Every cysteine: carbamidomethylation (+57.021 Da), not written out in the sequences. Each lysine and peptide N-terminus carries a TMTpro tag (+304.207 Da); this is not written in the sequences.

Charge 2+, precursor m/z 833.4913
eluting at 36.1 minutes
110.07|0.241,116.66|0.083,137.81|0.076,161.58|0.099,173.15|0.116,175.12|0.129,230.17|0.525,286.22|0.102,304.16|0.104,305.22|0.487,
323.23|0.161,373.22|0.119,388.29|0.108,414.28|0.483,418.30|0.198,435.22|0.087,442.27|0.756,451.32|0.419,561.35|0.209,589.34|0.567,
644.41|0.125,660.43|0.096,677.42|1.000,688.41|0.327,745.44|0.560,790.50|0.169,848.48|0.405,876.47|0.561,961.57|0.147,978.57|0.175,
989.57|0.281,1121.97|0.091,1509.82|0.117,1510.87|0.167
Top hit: HFVGMLPEK
ID confidence: almost certain
Chemical formula: C65[13C]14H126N14[15N]4O18S; Calculated monoisotopic mass: 1664.9569 Da; Error: +6.7 ppm; Share of listed intensity explained: 75%; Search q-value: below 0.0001; Protein match: Destrin (Dstn, Q9R0P5); Organism: Mus musculus; Order not fixed by the main ion series: P7-E8
Explained peaks: 110.07 -> H immonium, 305.22 -> intact tag, 373.22 -> b4++, 414.28 -> a1+, 442.27 -> b1+, 451.32 -> y1+, 561.35 -> a2+, 589.34 -> b2+, 660.43 -> a3+, 677.42 -> y3+, 688.41 -> b3+, 745.44 -> b4+, 790.50 -> y4+, 848.48 -> a5+, 876.47 -> b5+, 961.57 -> a6+, 978.57 -> y6+, 989.57 -> b6+

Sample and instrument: Source organism: Mus musculus. Proteins were subjected to digestion with trypsin. The mass spectrometer used for acquisition was Orbitrap Fusion Lumos.